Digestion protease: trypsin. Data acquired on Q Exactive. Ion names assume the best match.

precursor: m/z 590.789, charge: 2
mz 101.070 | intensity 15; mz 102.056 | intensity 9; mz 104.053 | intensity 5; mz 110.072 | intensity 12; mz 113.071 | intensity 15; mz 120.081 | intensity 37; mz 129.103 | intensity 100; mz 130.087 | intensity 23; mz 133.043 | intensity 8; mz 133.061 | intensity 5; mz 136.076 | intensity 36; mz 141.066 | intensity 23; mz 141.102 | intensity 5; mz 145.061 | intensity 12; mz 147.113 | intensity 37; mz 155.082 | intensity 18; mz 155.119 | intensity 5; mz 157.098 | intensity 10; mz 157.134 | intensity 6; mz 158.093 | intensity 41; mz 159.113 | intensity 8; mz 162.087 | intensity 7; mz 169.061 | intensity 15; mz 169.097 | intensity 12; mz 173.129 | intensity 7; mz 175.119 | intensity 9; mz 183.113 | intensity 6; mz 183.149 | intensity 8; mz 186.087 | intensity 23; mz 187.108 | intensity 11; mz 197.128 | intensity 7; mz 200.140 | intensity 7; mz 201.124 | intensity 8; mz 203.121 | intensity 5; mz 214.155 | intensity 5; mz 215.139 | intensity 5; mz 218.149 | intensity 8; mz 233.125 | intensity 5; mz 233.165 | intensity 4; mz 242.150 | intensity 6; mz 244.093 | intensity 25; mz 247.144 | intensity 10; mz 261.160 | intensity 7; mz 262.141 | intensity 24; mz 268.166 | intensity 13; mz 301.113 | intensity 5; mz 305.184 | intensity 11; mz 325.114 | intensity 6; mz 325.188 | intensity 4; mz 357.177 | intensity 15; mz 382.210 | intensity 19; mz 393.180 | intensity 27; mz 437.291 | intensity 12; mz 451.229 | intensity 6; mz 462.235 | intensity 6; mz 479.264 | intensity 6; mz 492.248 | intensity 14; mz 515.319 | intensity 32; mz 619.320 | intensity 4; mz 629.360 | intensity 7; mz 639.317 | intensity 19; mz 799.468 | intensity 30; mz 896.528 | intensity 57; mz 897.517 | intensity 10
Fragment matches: 101.07 imm. Q; 104.05 imm. M; 120.08 imm. F; 129.10 y1-H2O; 130.09 y1-NH3; 147.11 y1; 158.09 a2; 169.06 b2-NH3; 186.09 b2; 262.14 y2; 301.11 b3; 357.18 int DQI; 393.18 y3; 492.25 y4; 639.32 y5
Assignment: NADQIFVMDK (high)
PTMs: none
Formula: C51H81N13O17S
Theoretical neutral mass: 1179.5594 Da
Matched intensity: 42%
Bond coverage: 7 of 9
Residues the ladder does not order: N1-A2, Q4-I5